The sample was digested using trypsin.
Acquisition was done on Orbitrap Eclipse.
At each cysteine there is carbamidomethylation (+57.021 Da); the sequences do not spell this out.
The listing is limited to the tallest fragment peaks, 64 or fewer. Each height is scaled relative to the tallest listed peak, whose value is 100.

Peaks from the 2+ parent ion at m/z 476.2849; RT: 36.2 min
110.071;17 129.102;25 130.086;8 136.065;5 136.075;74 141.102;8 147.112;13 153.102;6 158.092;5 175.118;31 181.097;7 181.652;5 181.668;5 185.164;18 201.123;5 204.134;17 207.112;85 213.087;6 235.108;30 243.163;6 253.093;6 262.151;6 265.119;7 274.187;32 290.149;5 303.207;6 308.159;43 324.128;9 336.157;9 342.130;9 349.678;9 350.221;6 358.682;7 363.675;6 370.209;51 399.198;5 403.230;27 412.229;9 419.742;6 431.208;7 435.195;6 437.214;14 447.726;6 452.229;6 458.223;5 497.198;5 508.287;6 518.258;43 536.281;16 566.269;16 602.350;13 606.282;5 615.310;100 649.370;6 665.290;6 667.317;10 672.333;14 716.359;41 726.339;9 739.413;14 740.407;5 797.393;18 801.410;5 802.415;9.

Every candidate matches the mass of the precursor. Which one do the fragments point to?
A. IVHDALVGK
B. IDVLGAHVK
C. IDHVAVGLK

A (IVHDALVGK).

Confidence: 99%
Annotation: [(110.071, "imm H"), (129.102, "y1-H2O"), (130.086, "y1-NH3"), (147.112, "y1"), (185.164, "a2"), (204.134, "y2"), (303.207, "y3"), (324.128, "internal HDA"), (350.221, "b3"), (370.209, "y7²⁺"), (403.230, "b8²⁺"), (419.742, "y8²⁺"), (437.214, "internal HDAL"), (508.287, "a5"), (536.281, "b5"), (602.350, "y6"), (649.370, "b6"), (739.413, "y7")]
Probable co-eluting peptide: AYTPDEVR [z=2] - y1 175.118, b2 235.108, y2 274.187, b3 336.157, y4 518.258, y5 615.310, y6 716.359